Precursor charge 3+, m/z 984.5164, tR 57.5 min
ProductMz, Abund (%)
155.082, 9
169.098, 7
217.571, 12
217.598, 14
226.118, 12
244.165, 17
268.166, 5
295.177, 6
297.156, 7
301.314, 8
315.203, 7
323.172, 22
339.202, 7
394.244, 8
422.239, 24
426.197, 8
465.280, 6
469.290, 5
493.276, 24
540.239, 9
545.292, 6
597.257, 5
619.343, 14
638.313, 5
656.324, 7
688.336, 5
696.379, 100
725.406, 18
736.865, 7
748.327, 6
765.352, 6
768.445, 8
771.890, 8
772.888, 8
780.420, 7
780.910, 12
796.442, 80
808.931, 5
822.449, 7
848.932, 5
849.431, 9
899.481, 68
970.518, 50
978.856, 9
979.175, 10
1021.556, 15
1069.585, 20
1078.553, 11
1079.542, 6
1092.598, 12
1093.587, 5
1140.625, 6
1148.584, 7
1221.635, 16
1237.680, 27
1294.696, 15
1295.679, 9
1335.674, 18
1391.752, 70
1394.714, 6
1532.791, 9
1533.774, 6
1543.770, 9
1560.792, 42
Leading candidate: ALQRQGAAPQAENGPAPGPAVAPSVATEAPK
Certainty: 0.99
Calculated mass: 2950.5261 Da
Precursor mass error: +0.4 ppm
Backbone bonds with an ion: 18 of 30
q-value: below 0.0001
Source protein: Spliceosome associated factor 3, U4/U6 recycling protein (Sart3, Q9JLI8)
Organism: Mus musculus
Observed mass: 2950.527 Da
Interpreted peaks: 155.082 = int. GP, 169.098 = int. AP, 226.118 = int. PQ, 244.165 = y2, 268.166 = int. PAV, 295.177 = b3-H2O, 297.156 = int. APQ, 315.203 = y3, 323.172 = int. GPAP, 339.202 = int. PAVA, 422.239 = int. PGPAV, 426.197 = int. PQAE, 469.290 = b4, 493.276 = int. PGPAVA, 540.239 = int. PQAEN, 545.292 = y5, 619.343 = y13^2+, 688.336 = b14-NH3^2+, 696.379 = y15^2+, 725.406 = b7, 736.865 = b15-NH3^2+, 768.445 = a8, 771.890 = b16-H2O^2+, 780.420 = y17^2+, 796.442 = b8, 808.931 = y18^2+, 848.932 = b18-H2O^2+, 849.431 = b18-H2O^2+ iso1, 899.481 = y9, 970.518 = y10, 1021.556 = b10, 1069.585 = y11, 1078.553 = y23^2+, 1092.598 = b11, 1140.625 = y12, 1221.635 = b12, 1237.680 = y13, 1294.696 = y14, 1335.674 = b13, 1391.752 = y15, 1394.714 = b30-NH3^2+, 1532.791 = a16, 1543.770 = b16-NH3, 1560.792 = b16

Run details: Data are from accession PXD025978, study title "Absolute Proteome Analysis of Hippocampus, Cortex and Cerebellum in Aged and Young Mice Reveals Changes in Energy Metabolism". Sample: Mus musculus. Conditions of this sample: strain: C57BL/10J; extract: SDS lysate, MED FASP LysC and trypsin digest. Enzyme: trypsin. Mass spectrometer Q Exactive HF, fragmentation HCD.